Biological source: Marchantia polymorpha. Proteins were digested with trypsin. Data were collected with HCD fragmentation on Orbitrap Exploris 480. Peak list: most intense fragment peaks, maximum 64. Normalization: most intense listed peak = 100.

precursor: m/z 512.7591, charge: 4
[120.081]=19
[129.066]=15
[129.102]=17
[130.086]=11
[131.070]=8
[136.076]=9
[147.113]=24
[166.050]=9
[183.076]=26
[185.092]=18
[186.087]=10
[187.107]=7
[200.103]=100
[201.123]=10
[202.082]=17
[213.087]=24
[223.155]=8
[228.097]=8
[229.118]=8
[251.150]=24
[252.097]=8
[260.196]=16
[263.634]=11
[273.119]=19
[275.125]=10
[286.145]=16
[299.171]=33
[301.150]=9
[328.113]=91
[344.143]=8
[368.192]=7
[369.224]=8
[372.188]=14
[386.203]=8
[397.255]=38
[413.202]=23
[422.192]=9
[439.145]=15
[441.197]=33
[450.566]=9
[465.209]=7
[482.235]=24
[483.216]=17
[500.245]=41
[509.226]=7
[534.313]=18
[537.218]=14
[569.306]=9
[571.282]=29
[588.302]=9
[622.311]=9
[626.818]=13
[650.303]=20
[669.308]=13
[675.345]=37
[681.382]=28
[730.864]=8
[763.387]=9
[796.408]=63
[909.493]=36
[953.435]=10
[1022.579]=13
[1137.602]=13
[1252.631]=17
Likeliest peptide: AQVSNAQPDDLIDFHHLK
Estimated confidence: 0.99
Lower-ranked matches: none
Molecular formula: C90H138N26O29
Theoretical neutral mass: 2047.0123 Da
Intensity explained: 77%
Cleavages seen: 15 of 17
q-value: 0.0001
From protein: Coatomer subunit beta (AXG93_369s1130, A0A176VSJ2)
Species: Marchantia polymorpha
Observed mass: 2047.007 Da
What each peak is: y1 at 147.113, y2 at 260.196, y3 at 397.255, y4 at 534.313, y5 at 681.382, y7 at 909.493, y8 at 1022.579, y9 at 1137.602, y9²⁺ at 569.306, y10²⁺ at 626.818, y11²⁺ at 675.345, y11³⁺ at 450.566, b2 at 200.103, b3 at 299.171, b4 at 386.203, b5 at 500.245, b6 at 571.282, y1-H2O at 129.102, y1-NH3 at 130.086, y12-NH3²⁺ at 730.864, b2-NH3 at 183.076, b4-H2O at 368.192, b5-H2O at 482.235, b5-NH3 at 483.216, int. PD-CO at 185.092, int. NA at 186.087, int. VS at 187.107, int. DL-CO at 201.123, int. SN at 202.082, int. PD at 213.087, int. HL-CO at 223.155, int. DL at 229.118, int. HL at 251.150, int. SNA at 273.119, int. HH at 275.125, int. VSN at 301.150, int. PDD at 328.113, int. DDL at 344.143, int. VSNA at 372.188, int. FHH at 422.192, int. PDDL at 441.197, int. DFHH at 537.218, int. PDDLID at 669.308, immonium F at 120.081